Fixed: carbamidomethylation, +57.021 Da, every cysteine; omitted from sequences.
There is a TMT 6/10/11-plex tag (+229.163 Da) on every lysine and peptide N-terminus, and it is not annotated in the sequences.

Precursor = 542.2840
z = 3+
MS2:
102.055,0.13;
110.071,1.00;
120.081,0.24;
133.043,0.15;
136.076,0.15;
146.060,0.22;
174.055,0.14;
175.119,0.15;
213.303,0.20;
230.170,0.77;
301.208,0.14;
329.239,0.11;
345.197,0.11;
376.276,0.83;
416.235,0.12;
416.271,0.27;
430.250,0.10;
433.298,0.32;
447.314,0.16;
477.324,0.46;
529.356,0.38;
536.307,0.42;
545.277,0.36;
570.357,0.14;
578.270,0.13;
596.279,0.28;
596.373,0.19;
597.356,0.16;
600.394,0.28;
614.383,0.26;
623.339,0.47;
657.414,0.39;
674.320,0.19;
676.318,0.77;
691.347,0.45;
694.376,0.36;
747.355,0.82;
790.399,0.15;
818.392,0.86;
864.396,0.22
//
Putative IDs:
1. AEMDAAIASCK, probability 0.95
Modified residues: only the fixed ones; Formula: C62[13C]8H119N15[15N]2O22S2; Calculated monoisotopic mass: 1623.8366 Da; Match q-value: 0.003; Source protein: Methylmalonate-semialdehyde/malonate-semialdehyde dehydrogenase [acylating], mitochondrial (ALDH6A1, Q02252); Location: 77-87; Protein's organism: Homo sapiens
Fragment assignments:
102.055	imm E
133.043	imm C(cam)
230.170	tag ion
301.208	b1
376.276	y1
430.250	b2
536.307	y2
623.339	y3
676.318	b4
694.376	y4
747.355	b5
790.399	a6
818.392	b6

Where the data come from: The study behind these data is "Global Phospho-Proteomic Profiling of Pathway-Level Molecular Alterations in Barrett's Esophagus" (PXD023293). Sample: Homo sapiens. The sample: material: esophageal biopsy; multiplexed: Barrett's esophagus, paired adjacent normal and non-Barrett's control biopsies. Proteins were proteolysed with trypsin. The mass spectrometer was Q Exactive HF-X. Fragment m/z values are singly charged equivalents where a charge could be assigned, and as recorded otherwise.